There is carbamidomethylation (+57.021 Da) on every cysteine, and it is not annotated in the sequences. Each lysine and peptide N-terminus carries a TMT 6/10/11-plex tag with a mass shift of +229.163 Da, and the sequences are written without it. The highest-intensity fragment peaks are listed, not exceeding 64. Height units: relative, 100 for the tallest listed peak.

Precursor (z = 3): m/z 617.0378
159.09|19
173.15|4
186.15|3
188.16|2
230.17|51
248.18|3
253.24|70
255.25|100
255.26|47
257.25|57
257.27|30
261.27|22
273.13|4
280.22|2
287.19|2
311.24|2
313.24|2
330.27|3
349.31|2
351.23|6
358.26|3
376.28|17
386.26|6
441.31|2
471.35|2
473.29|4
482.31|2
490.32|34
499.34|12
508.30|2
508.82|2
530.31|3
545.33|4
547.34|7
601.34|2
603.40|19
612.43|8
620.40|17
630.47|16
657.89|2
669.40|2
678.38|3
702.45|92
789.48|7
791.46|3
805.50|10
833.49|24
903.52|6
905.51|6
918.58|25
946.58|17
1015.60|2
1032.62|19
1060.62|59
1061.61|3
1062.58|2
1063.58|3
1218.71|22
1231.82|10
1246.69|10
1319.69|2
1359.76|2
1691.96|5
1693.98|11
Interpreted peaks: 159.09 (immonium W); 230.17 (cleaved tag); 358.26 (y1-H2O); 376.28 (y1); 473.29 (y2-NH3); 490.32 (y2); 603.40 (y3); 702.45 (b2); 789.48 (y4); 805.50 (a3); 833.49 (b3); 903.52 (y5); 918.58 (a4); 946.58 (b4); 1060.62 (b5); 1218.71 (a6); 1246.69 (b6)
Suggested sequence: KDMLNWLNK (secure)
Modifications: only the fixed ones | Formula: C76[13C]12H144N17[15N]3O20S | Theoretical neutral mass: 1848.0900 Da | Intensity explained: 45% | Backbone bonds with an ion: 7 of 8 | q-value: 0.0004 | Protein: Carboxymethylenebutenolidase homolog (A0A3Q2DTG9) | Location: 235-243 | Protein's organism: Cyprinodon variegatus | Neutral mass: 1848.092 Da

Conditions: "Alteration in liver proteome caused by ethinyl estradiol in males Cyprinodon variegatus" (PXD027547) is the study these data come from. Species of origin: Cyprinodon variegatus. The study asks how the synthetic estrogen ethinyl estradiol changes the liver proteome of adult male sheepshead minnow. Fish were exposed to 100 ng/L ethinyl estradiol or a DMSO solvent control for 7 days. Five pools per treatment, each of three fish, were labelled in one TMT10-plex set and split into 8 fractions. The sample: run type: fraction series; material: liver; sex: male; TMT mix: 5 ethinyl estradiol 100 ng/L pools and 5 solvent control (DMSO) pools; time: 7 days exposure. The sample was digested using trypsin. Mass spectrometer used: LTQ Orbitrap Elite.